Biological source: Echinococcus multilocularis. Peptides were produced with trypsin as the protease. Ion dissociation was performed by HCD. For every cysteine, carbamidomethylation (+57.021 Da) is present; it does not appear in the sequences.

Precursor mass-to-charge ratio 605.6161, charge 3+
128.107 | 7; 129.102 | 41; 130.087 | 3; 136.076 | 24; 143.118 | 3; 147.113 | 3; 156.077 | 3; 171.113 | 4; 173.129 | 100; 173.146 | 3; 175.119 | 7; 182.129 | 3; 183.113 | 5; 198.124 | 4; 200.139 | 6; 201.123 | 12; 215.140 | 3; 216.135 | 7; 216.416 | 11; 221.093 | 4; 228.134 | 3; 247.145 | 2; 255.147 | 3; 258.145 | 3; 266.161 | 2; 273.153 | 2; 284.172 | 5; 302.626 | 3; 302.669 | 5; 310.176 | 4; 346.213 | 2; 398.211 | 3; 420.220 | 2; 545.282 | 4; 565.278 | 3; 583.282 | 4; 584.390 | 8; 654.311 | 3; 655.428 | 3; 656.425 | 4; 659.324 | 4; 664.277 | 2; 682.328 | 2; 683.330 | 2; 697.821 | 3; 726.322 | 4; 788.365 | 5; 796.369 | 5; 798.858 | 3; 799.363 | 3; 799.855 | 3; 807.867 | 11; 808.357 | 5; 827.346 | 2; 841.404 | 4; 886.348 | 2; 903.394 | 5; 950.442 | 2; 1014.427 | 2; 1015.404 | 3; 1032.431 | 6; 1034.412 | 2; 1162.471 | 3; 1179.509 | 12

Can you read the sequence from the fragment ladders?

The precursor at m/z 605.6161 with charge 3+ has a neutral mass of 1813.826 Da.

From a start of water plus a proton (19.018), the y ions read from the C-terminal end:
y1 147.113: +128.095 = K
y2 284.172: +137.059 = H
y3 398.211: +114.039 = N
y4 545.282: +147.071 = F
y5 659.324: +114.042 = N
y6 788.365: +129.041 = E
y7 903.394: +115.029 = D
y8 1032.431: +129.037 = E
y9 1179.509: +147.078 = F
Going from the last y ion to the whole peptide (MH+): 635.32 = an open gap

The steps fix [635.32 Da]FEDENFNHK, where a mass stands for residues that they leave open.

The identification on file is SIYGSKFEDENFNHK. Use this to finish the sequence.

Gap 635.32 -> SIYGSK (635.328)
Whole peptide: calculated 1813.827 Da, measured 1813.826.

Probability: 99%
Matched peaks: 129.10 (y1-H2O), 130.09 (y1-NH3), 136.08 (immonium Y), 147.11 (y1), 173.13 (a2), 183.11 (b2-H2O), 198.12 (internal-SK-H2O), 201.12 (b2), 216.14 (internal-SK), 221.09 (internal-YG), 255.15 (internal-GSK-H2O), 266.16 (y2-H2O), 273.15 (internal-GSK), 284.17 (y2), 398.21 (y3), 545.28 (y4), 654.31 (y10++), 659.32 (y5), 697.82 (y11++), 726.32 (y12++), 788.37 (y6), 798.86 (y13-H2O++), 799.36 (y13-H2O++ M+1), 807.87 (y13++), 903.39 (y7), 1014.43 (y8-H2O), 1015.40 (y8-NH3), 1032.43 (y8), 1162.47 (y9-NH3), 1179.51 (y9)